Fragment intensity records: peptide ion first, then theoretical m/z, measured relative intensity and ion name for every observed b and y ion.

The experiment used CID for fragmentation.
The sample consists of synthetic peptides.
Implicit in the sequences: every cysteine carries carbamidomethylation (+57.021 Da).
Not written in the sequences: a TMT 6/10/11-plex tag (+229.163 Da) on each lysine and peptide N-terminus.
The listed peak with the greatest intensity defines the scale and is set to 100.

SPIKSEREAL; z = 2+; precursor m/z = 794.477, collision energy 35
{317.202, 29.0} = b1|{486.318, 3.0} = b5(2+)|{488.283, 40.0} = y4|{527.339, 6.0} = b3|{531.311, 3.0} = y7(2+)|
{550.839, 18.0} = b6(2+)|{587.853, 1.0} = y8(2+)|{617.325, 5.0} = y5|{628.890, 49.0} = b7(2+)|{636.380, 81.0} = y9(2+)|
{693.411, 57.0} = b8(2+)|{704.357, 22.0} = y6|{728.930, 100.0} = b9(2+)|{884.597, 13.0} = b4|{971.629, 5.0} = b5|
{1061.615, 11.0} = y7|{1100.672, 36.0} = b6|{1174.699, 3.0} = y8|{1256.773, 1.0} = b7|{1271.752, 75.0} = y9

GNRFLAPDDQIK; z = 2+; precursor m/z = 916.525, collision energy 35
{376.276, 24.0} = y1|{401.235, 1.0} = b2|{489.360, 6.0} = y2|{550.806, 2.0} = b8(2+)|{557.336, 5.0} = b3|
{608.320, 6.0} = b9(2+)|{617.418, 90.0} = y3|{672.349, 7.0} = b10(2+)|{704.404, 2.0} = b4|{716.411, 3.0} = y10(2+)|
{728.891, 4.0} = b11(2+)|{732.445, 71.0} = y4|{773.433, 2.0} = y11(2+)|{817.488, 9.0} = b5|{847.472, 3.0} = y5|
{888.525, 22.0} = b6|{944.525, 26.0} = y6|{985.578, 1.0} = b7|{1015.562, 11.0} = y7|{1100.605, 79.0} = b8|
{1128.646, 4.0} = y8|{1215.632, 100.0} = b9|{1275.715, 6.0} = y9|{1343.691, 4.0} = b10|{1456.775, 10.0} = b11

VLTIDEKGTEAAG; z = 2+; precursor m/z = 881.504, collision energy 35
{329.239, 19.0} = b1|{442.323, 17.0} = b2|{543.370, 15.0} = b3|{610.322, 1.0} = y10(2+)|{629.395, 18.0} = b7(2+)|
{656.454, 10.0} = b4|{657.905, 9.0} = b8(2+)|{660.846, 1.0} = y11(2+)|{708.429, 23.0} = b9(2+)|{717.388, 3.0} = y12(2+)|
{771.481, 71.0} = b5|{772.950, 89.0} = b10(2+)|{808.469, 100.0} = b11(2+)|{843.988, 82.0} = b12(2+)|{862.483, 19.0} = y7|
{900.524, 11.0} = b6|{991.526, 49.0} = y8|{1106.553, 21.0} = y9|{1219.637, 11.0} = y10|{1257.782, 2.0} = b7|
{1314.803, 2.0} = b8|{1320.684, 18.0} = y11|{1415.851, 3.0} = b9|{1433.769, 25.0} = y12

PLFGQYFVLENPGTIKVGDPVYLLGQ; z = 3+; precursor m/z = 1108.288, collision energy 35
{430.266, 2.0} = y4|{587.375, 2.0} = b3|{593.329, 6.0} = y5|{644.397, 1.0} = b4|{692.398, 1.0} = y6|
{709.416, 3.0} = y11(2+)|{772.456, 3.0} = b5|{789.451, 16.0} = y7|{816.482, 3.0} = y13(2+)|{844.993, 3.0} = y14(2+)|
{893.519, 13.0} = y15(2+)|{904.477, 16.0} = y8|{935.519, 6.0} = b6|{950.541, 6.0} = y16(2+)|{961.499, 23.0} = y9|
{1015.062, 17.0} = y17(2+)|{1060.567, 15.0} = y10|{1071.604, 10.0} = y18(2+)|{1082.587, 6.0} = b7|{1121.138, 1.0} = y19(2+)|
{1132.148, 20.0} = b16(2+)|{1181.656, 53.0} = b8|{1194.672, 2.0} = y20(2+)|{1210.193, 36.0} = b18(2+)|{1267.707, 100.0} = b19(2+)|
{1276.204, 2.0} = y21(2+)|{1294.740, 4.0} = b9|{1316.233, 2.0} = b20(2+)|{1340.233, 2.0} = y22(2+)|{1365.767, 22.0} = b21(2+)|
{1368.744, 2.0} = y23(2+)|{1417.825, 12.0} = y11|{1423.782, 8.0} = b10|{1442.278, 2.0} = y24(2+)|{1447.299, 18.0} = b22(2+)|
{1503.841, 43.0} = b23(2+)|{1530.909, 3.0} = y12|{1537.825, 11.0} = b11|{1560.383, 8.0} = b24(2+)|{1588.894, 11.0} = b25(2+)|
{1631.957, 2.0} = y13|{1786.031, 2.0} = y15|{1792.947, 1.0} = b14|{1906.031, 2.0} = b15